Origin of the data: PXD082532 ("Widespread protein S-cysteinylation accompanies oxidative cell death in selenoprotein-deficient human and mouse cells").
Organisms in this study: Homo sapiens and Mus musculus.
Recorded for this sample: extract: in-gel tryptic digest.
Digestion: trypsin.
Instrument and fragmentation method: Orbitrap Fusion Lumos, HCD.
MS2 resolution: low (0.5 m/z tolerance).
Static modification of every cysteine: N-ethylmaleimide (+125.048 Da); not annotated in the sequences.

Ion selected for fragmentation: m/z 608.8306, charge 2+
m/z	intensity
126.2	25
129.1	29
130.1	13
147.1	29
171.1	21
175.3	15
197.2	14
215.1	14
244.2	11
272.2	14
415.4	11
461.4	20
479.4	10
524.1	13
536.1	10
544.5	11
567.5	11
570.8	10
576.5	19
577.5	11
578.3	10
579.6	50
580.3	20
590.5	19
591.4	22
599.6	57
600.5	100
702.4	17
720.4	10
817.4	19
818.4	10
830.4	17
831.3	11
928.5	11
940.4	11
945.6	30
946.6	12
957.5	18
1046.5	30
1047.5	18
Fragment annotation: {"147.1": "y1 +K", "461.4": "y4 +SNI", "702.4": "y6 +QI", "817.4": "y7 +D", "945.6": "y8 +Q", "1046.5": "y9 +T", "524.1": "y9^2+", "171.1": "b1 +[Acetyl]-K", "272.2": "b2 +T", "957.5": "b8", "479.4": "b8^2+", "129.1": "y1-H2O", "928.5": "y8-NH3", "940.4": "b8-NH3", "244.2": "a2", "599.6": "p-H2O^2+", "818.4": "y7 isotope", "946.6": "y8 isotope", "1047.5": "y9 isotope"}
Possible sequences: {"[Acetyl]-KTQDQISNIK": "90%"}
PTMs: acetylation on the N-terminus
Molecular formula: C51H89N15O19
Bond coverage: 7 of 9
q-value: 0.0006
Neutral mass: 1215.647 Da